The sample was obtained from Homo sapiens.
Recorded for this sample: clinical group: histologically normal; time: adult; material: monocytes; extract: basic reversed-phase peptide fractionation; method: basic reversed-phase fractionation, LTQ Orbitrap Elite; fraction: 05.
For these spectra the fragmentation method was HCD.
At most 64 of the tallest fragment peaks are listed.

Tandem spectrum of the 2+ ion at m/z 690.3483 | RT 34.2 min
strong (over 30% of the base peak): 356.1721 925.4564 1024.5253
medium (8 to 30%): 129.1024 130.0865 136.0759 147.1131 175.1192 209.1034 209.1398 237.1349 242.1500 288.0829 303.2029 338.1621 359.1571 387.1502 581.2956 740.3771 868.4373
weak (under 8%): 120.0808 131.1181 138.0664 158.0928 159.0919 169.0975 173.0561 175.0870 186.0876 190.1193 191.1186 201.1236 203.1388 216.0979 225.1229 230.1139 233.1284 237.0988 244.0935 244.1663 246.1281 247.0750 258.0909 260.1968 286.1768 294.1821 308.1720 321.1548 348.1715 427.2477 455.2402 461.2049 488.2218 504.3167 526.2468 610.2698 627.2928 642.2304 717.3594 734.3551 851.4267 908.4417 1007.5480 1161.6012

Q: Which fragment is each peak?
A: 175.1192 (y1+ +R) | 526.2468 (y4+ +GMY) | 627.2928 (y5+ +T) | 740.3771 (y6+ +L) | 868.4373 (y7+ +Q) | 925.4564 (y8+ +G) | 1024.5253 (y9+ +V) | 581.2956 (y10++ +H) | 356.1721 (b3+ +FAH) | 455.2402 (b4+ +V) | 158.0928 (y1-NH3+) | 321.1548 (y2-NH3+) | 610.2698 (y5-NH3+) | 338.1621 (b3-H2O+) | 191.1186 (a2+) | 427.2477 (a4+) | 186.0876 (internal-GQ) | 209.1034 (internal-AH) | 209.1398 (internal-HV-CO) | 237.1349 (internal-HV) | 242.1500 (internal-QL) | 308.1720 (internal-AHV) | 120.0808 (immonium F) | 136.0759 (immonium Y)

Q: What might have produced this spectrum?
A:
1. FAHVGQLTGMYR [0.99]

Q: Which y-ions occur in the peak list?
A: y1, y4, y5, y6, y7, y8, y9 and y10.

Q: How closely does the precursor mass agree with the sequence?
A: Taking 690.3481 as the calculated m/z, the error equals +0.3 ppm.